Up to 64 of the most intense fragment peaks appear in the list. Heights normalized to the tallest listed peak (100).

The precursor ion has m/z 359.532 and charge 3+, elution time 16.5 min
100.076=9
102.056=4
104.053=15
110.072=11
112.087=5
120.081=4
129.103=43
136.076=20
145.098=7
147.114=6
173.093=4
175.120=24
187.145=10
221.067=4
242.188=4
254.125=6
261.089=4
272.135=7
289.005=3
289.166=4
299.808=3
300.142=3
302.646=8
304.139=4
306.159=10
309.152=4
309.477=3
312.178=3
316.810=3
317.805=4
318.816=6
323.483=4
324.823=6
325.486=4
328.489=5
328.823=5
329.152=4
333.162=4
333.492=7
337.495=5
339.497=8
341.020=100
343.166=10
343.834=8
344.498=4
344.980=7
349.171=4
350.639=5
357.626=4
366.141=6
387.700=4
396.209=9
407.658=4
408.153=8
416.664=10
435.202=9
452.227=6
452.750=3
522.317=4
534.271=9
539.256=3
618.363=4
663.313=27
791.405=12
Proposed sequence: ATLKEVEMR
Confidence: 99%
Modified residues: none
Monoisotopic mass: 1075.5696 Da
Intensity explained: 24%
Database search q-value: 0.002
From protein: ATP synthase subunit gamma, mitochondrial (ATP3, P38077)
Residues the ladder does not order: A1-T2
Explained peaks: 102.06 [imm(E)], 104.05 [imm(M)], 112.09 [imm(R-NH3)], 145.10 [a2], 173.09 [b2], 175.12 [y1], 306.16 [y2], 396.21 [y6++], 435.20 [y3], 452.75 [y7++], 534.27 [y4], 663.31 [y5], 791.41 [y6]

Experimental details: Sample: Saccharomyces cerevisiae. Sample conditions: material: mitochondria; genotype: fmp40 deletion; method: Orbitrap Exploris 480, DDA positive mode. Digestion enzyme: trypsin. Fragmentation = HCD.